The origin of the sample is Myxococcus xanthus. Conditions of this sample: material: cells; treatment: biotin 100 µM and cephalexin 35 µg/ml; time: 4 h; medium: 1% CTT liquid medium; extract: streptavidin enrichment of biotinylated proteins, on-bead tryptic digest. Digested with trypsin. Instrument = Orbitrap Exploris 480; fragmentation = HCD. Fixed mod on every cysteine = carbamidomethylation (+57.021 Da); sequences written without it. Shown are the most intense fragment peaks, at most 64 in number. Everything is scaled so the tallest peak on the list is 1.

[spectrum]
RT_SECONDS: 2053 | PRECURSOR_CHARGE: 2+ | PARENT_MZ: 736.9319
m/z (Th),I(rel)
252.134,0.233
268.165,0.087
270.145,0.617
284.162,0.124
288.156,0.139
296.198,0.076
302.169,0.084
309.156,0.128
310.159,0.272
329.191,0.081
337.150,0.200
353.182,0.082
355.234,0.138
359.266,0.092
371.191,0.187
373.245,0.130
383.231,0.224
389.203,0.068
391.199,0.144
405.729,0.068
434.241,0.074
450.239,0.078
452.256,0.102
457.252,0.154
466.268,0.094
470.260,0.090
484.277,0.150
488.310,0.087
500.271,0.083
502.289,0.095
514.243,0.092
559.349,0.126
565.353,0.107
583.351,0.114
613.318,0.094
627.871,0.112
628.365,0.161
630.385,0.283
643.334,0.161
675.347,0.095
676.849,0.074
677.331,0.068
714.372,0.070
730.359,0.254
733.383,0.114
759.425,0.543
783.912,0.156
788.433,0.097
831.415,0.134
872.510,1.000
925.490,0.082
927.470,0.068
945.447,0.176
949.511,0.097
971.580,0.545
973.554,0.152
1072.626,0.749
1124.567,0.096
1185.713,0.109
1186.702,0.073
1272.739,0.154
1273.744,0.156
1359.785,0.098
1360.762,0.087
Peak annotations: 872.510 -> y_8; 1072.626 -> y_10; 270.145 -> b_3-18; 971.580 -> y_9; 759.425 -> y_7; 630.385 -> y_6; 383.231 -> b_4-18; 628.365 -> y_12-17(2+); 1273.744 -> y_12 13C; 1272.739 -> y_12; 484.277 -> b_5-18; 288.156 -> b_3; 559.349 -> y_5; 284.162 -> int. SLT-18; 583.351 -> b_6-18; 627.871 -> y_12-18(2+); 1185.713 -> y_11; 1359.785 -> y_13; 502.289 -> b_5; 359.266 -> y_3; 488.310 -> y_4; 302.169 -> int. SLT; 389.203 -> int. SSLT
Interpretation: LSSLTVLEAAELVK, 99%
Modifications: none
Formula: C66H117N15O22
Calculated monoisotopic mass: 1471.8498 Da
Intensity explained: 55%
Backbone bonds with an ion: 11 of 13
From protein: Large ribosomal subunit protein bL12 (rplL, Q1D7U4)
Taxon: Myxococcus xanthus
Precursor neutral mass: 1471.849 Da
Order taken from the database: L12-K14